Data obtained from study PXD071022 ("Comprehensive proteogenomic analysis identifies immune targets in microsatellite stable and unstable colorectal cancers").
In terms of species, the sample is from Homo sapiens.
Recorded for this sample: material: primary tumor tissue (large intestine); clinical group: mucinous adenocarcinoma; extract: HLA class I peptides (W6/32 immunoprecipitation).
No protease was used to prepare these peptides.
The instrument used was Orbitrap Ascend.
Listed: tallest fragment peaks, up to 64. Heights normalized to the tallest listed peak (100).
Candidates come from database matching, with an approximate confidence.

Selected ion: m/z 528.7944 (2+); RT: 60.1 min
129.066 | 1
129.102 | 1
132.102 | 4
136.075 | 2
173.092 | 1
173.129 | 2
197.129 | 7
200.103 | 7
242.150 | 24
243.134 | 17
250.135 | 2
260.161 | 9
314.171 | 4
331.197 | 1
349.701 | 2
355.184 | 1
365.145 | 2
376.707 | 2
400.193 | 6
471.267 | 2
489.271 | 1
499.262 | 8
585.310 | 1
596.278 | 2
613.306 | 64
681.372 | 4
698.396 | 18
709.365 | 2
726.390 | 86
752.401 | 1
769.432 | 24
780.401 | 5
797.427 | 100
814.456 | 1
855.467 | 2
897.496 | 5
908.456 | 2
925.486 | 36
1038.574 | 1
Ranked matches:
* RENVNLAQI - 0.99
Mods: none
Precursor mass error: +1.8 ppm
Explained intensity: 93%
Bonds covered: 6 of 8
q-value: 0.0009
Protein's organism: Homo sapiens
Precursor neutral mass: 1055.574 Da
Peak identities:
- y1, 132.102
- AQ internal, 200.103
- y2-H2O, 242.150
- y2-NH3, 243.134
- b4^2, 250.135
- y2, 260.161
- y3-NH3, 314.171
- y3, 331.197
- b6-NH3^2, 355.184
- b3, 400.193
- a4, 471.267
- b4, 499.262
- a5, 585.310
- b5-NH3, 596.278
- b5, 613.306
- a6, 698.396
- b6-NH3, 709.365
- b6, 726.390
- a7, 769.432
- b7-NH3, 780.401
- b7, 797.427
- a8, 897.496
- b8-NH3, 908.456
- b8, 925.486